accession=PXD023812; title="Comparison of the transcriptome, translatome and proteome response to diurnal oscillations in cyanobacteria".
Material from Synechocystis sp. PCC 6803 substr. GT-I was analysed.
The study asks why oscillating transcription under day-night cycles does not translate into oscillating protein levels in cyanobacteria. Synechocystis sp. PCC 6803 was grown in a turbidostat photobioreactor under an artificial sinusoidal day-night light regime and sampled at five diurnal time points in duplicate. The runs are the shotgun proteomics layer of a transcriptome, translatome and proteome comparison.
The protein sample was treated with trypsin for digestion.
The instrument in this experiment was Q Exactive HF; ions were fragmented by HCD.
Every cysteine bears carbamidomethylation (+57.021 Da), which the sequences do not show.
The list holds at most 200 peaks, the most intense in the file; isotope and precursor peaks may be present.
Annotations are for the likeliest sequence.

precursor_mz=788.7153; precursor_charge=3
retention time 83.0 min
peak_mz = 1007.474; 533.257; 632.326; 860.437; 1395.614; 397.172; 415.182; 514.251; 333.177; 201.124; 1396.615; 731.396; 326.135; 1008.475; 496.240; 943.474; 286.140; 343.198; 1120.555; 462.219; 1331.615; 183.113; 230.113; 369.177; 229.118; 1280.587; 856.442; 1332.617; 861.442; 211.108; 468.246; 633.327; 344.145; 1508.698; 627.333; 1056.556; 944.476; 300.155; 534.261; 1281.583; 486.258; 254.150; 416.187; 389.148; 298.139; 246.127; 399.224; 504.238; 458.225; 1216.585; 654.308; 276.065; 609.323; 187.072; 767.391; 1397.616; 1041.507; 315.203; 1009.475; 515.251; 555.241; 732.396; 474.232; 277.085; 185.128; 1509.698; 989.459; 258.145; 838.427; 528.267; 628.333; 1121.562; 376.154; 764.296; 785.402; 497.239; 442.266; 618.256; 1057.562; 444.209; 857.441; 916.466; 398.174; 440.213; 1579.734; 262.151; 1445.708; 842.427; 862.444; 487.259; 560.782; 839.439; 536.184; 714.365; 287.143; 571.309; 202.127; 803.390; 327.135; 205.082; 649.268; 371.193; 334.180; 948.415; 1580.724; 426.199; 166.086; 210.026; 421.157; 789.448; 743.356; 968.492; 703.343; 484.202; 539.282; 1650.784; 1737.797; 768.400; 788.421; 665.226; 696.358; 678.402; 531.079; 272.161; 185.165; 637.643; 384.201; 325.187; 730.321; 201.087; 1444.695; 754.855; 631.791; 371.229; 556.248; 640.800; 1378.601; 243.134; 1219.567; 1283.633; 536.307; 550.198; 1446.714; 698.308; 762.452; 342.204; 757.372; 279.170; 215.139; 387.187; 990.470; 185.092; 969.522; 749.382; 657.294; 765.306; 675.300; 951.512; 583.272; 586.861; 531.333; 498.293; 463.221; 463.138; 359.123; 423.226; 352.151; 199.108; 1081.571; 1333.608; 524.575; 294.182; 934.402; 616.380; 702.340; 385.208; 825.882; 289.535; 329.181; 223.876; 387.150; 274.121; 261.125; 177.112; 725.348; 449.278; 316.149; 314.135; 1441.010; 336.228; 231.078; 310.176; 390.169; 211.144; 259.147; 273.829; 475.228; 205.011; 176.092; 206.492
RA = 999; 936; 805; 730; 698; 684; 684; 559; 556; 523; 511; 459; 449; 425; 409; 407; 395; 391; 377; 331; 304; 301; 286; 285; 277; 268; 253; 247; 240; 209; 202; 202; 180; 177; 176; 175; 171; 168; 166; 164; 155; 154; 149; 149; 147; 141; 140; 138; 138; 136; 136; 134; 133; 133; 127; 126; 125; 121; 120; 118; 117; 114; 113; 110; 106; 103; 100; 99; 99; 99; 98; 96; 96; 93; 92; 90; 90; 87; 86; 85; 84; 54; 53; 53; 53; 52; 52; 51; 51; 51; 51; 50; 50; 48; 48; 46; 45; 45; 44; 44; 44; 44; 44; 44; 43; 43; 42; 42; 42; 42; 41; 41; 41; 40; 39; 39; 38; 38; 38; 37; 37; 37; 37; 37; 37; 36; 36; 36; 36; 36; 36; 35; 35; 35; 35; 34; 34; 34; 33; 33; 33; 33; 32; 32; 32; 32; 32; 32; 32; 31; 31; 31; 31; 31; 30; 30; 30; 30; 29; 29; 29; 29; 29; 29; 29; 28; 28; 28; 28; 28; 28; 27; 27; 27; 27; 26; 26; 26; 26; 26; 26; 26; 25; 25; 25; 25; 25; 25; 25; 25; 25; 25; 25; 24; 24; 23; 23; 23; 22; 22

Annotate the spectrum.
333.177 y3; 462.219 y4; 533.257 y5; 632.326 y6; 731.396 y7; 860.437 y8; 1007.474 y9; 504.238 y9 2+; 1120.555 y10; 560.782 y10 2+; 1280.587 y11; 640.800 y11 2+; 1395.614 y12; 698.308 y12 2+; 1508.698 y13; 754.855 y13 2+; 1579.734 y14; 1650.784 y15; 825.882 y15 2+; 1737.797 y16; 229.118 b2; 344.145 b3; 415.182 b4; 514.251 b5; 627.333 b6; 714.365 b7; 785.402 b8; 856.442 b9; 969.522 b10; 258.145 y2-H2O; 444.209 y4-H2O; 842.427 y8-H2O; 943.474 y9-CH4SO; 989.459 y9-H2O; 1056.556 y10-CH4SO; 1216.585 y11-CH4SO; 631.791 y11-H2O 2+; 1331.615 y12-CH4SO; 1444.695 y13-CH4SO; 211.108 b2-H2O; 326.135 b3-H2O; 397.172 b4-H2O; 496.240 b5-H2O; 609.323 b6-H2O; 696.358 b7-H2O; 767.391 b8-H2O; 838.427 b9-H2O; 951.512 b10-H2O; 201.124 a2; 316.149 a3; 387.187 a4; 486.258 a5; 185.128 int(AI); 187.072 int(DA); 201.087 int(AE); 230.113 int(SAA); 246.127 int(CI-CO); 254.150 int(ISA-H2O); 261.125 int(IM[Oxidation]); 272.161 int(ISA); 274.121 int(CI); 276.065 int(DC); 277.085 int(M[Oxidation]E); 286.140 int(VDA); 300.155 int(AID); 343.198 int(ISAA); 371.193 int(AAID); 371.229 int(AVIS); 376.154 int(M[Oxidation]EV); 385.208 int(VDAV); 387.150 int(AEGE); 389.148 int(IDC); 390.169 int(IM[Oxidation]E); 399.224 int(DAVI); 421.157 int(CIM[Oxidation]); 536.184 int(DCIM[Oxidation]); 550.198 int(CIM[Oxidation]E); 202.127 a2 M+1; 259.147 y2-H2O M+1; 287.143 int(VDA) M+1; 327.135 b3-H2O M+1; 334.180 y3 M+1; 398.174 b4-H2O M+1; 416.187 b4 M+1; 463.221 y4 M+1; 487.259 a5 M+1; 515.251 b5 M+1; 534.261 y5 M+1; 628.333 b6 M+1; 633.327 y6 M+1; 732.396 y7 M+1; 768.400 b8-H2O M+1; 857.441 b9 M+1; 861.442 y8 M+1; 862.444 y8 M+2; 944.476 y9-CH4SO M+1; 990.470 y9-H2O M+1; 1008.475 y9 M+1; 1009.475 y9 M+2; 1057.562 y10-CH4SO M+1; 1121.562 y10 M+1; 1281.583 y11 M+1; 1332.617 y12-CH4SO M+1; 1396.615 y12 M+1; 1397.616 y12 M+2; 1445.708 y13-CH4SO M+1; 1446.714 y13-CH4SO M+2; 1509.698 y13 M+1; 1580.724 y14 M+1

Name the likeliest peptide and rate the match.
EVDAVISAAIDCIM[Oxidation]EVVAEGEK
Match probability: 0.99